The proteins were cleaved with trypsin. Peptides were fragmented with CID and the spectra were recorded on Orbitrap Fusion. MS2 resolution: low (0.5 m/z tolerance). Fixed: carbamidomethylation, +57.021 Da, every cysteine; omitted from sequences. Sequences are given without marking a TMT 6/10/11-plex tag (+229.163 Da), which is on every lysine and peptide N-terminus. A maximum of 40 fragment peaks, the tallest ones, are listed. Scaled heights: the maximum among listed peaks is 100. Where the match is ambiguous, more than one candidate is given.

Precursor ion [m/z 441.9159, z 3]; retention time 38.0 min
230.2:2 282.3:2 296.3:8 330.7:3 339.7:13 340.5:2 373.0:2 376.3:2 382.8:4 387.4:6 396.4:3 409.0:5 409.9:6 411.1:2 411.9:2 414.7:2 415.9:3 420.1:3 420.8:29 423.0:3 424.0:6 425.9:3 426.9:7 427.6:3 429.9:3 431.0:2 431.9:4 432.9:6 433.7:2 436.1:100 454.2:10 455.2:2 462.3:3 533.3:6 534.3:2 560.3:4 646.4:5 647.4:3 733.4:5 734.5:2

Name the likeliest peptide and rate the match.
- SHHSLASSLR | 98%

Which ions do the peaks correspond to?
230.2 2 ?
282.3 2 ?
296.3 8 ?
330.7 3 ?
339.7 13 b4^2
340.5 2 ?
373.0 2 ?
376.3 2 ?
382.8 4 ?
387.4 6 ?
396.4 3 b5^2
409.0 5 ?
409.9 6 ?
411.1 2 ?
411.9 2 ?
414.7 2 ?
415.9 3 ?
420.1 3 ?
420.8 29 ?
423.0 3 ?
424.0 6 ?
425.9 3 ?
426.9 7 ?
427.6 3 ?
429.9 3 ?
431.0 2 ?
431.9 4 b6^2
432.9 6 ?
433.7 2 ?
436.1 100 ?
454.2 10 b2
455.2 2 b2 13C
462.3 3 y4
533.3 6 y5
534.3 2 y5 13C
560.3 4 ?
646.4 5 y6
647.4 3 ?
733.4 5 y7
734.5 2 y7 13C

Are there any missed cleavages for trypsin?
No, none.

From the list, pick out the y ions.
y4, y5, y6 and y7.

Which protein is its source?
Segment polarity protein dishevelled homolog DVL-3 (DVL3, Q92997), residues 636 to 645.